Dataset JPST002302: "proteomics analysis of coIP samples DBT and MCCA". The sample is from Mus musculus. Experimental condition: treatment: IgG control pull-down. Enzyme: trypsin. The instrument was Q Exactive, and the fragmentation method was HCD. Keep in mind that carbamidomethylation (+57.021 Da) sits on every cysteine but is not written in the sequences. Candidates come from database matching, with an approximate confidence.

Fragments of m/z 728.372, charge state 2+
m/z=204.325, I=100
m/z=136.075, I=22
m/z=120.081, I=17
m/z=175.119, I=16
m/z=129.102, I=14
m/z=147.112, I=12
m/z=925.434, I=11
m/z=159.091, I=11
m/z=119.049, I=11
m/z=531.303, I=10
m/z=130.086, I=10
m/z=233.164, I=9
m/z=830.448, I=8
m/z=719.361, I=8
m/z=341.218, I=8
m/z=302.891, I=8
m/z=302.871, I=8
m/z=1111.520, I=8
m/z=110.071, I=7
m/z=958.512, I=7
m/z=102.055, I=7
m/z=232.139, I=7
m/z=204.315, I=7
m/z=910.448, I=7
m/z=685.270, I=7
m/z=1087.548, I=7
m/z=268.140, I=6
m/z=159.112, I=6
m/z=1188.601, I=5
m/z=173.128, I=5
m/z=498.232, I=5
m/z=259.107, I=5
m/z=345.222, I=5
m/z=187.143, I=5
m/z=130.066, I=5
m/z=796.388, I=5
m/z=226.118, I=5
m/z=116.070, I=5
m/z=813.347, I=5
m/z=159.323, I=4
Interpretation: [Gln->pyro-Glu]-QRTEQGLEWIGR - 99%
Chemical formula: C63H98N20O20
Explained intensity: 31%
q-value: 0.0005
Observed mass: 1454.729 Da
Order taken from the database: Q1-R2, G6-L7
Fragment matches: y1 +R at 175.119 | y2 +G at 232.139 | y3 +I at 345.222 | y4 +W at 531.303 | y7 +GLE at 830.448 | y8 +Q at 958.512 | y9 +E at 1087.548 | y10 +T at 1188.601 | b2 +[Gln->pyro-Glu]-QR at 268.140 | b4 +TE at 498.232 | b7 +QGL at 796.388 | b8 +E at 925.434 | b9 +W at 1111.520 | precursor-H2O^2+ at 719.361 | immonium E at 102.055 | immonium W at 159.091